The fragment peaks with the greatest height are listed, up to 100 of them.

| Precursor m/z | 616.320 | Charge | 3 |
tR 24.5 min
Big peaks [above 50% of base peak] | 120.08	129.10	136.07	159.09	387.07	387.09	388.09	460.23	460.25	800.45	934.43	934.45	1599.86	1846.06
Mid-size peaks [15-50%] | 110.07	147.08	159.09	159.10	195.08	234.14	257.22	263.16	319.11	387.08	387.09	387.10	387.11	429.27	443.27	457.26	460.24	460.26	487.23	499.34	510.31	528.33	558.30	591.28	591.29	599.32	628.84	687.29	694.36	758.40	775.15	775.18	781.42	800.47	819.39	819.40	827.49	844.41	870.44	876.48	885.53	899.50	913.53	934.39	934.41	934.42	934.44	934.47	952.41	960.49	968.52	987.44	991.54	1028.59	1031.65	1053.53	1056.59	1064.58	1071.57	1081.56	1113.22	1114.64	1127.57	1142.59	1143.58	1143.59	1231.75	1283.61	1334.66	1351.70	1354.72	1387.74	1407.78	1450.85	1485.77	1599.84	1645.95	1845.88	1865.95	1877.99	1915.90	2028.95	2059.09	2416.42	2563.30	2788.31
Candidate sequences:
#1 KRELSWLDDLMPESK | 90%
Molecular formula: C81H131N21O26S; Theoretical neutral mass: 1845.9295 Da; Cleavages seen: 7 of 14; Residues the ladder does not order: K1-W6, P12-E13, S14-K15
Peak identities: 129.10 y1-18 | 800.45 b6 | 460.24 y4 | 234.14 y2 | 1028.59 b8 | 819.39 y7 | 159.09 W immonium | 934.42 y8 | 457.26 b7(2+) | 885.53 a7 | 257.22 a2 | 694.36 b11(2+) | 591.28 y5 | 1143.58 b9 | 628.84 b10(2+) | 510.31 b4-17 | 913.53 b7 | 1387.74 b11

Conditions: Sample from Homo sapiens. The sample: run type: fraction series; strain: IHW09004; material: HLA-homozygous B lymphoblastoid cells; medium: RPMI with 15% fetal bovine serum and sodium pyruvate; extract: HLA-DQ-bound peptides (SPVL3 antibody affinity eluate); fraction: RP-HPLC fraction 24. Undigested sample; no protease applied. For these measurements the instrument was TripleTOF 5600.